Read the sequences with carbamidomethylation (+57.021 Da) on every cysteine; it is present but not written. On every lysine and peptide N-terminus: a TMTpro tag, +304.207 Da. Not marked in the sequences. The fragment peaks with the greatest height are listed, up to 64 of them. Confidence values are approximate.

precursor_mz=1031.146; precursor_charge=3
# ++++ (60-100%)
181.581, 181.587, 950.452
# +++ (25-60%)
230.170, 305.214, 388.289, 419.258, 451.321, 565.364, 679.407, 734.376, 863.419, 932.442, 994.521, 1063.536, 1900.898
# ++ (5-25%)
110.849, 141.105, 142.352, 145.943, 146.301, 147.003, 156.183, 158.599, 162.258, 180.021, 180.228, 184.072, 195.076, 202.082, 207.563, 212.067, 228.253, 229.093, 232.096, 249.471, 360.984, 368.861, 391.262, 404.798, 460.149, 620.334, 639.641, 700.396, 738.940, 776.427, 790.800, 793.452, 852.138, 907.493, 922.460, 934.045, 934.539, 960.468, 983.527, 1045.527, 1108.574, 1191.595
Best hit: NSNNESIQM[Oxidation]DNTNNSNSNNNNK (confidence 99%)
PTMs: oxidation on M9
Molecular formula: C107[13C]14H197N37[15N]4O51S
Backbone bonds with an ion: 14 of 21
Organism: Plasmodium falciparum
Order taken from the database: S2-N3, M9-S15
Assigned peaks: 184.07 internal SN-H2O, 202.08 internal SN, 229.09 internal NN, 305.21 intact tag, 391.26 a1, 419.26 b1, 451.32 y1, 565.36 y2, 620.33 b3, 679.41 y3, 734.38 b4, 776.43 y4-NH3, 793.45 y4, 863.42 b5, 907.49 y5, 922.46 a6, 932.44 b6-H2O, 950.45 b6, 994.52 y6, 1045.53 b7-H2O, 1063.54 b7, 1108.57 y7, 1191.60 b8

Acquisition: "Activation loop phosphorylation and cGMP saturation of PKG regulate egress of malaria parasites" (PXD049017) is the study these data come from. The biological material was derived from Plasmodium falciparum 3D7. Conditions of this sample: strain: 3D7; material: schizonts; treatment: compound 2 for 2 h then washout for 15 min; extract: phosphopeptides (SMOAC TiO2 and Fe-NTA), high pH reversed-phase fraction; tmt mix: PKG-GFP control, pkg T695A and pkg T695E lines (rapamycin treated), 3 biological x 2 technical replicates; fraction: 4. Proteins were subjected to digestion with trypsin. Measured on Orbitrap Eclipse (HCD).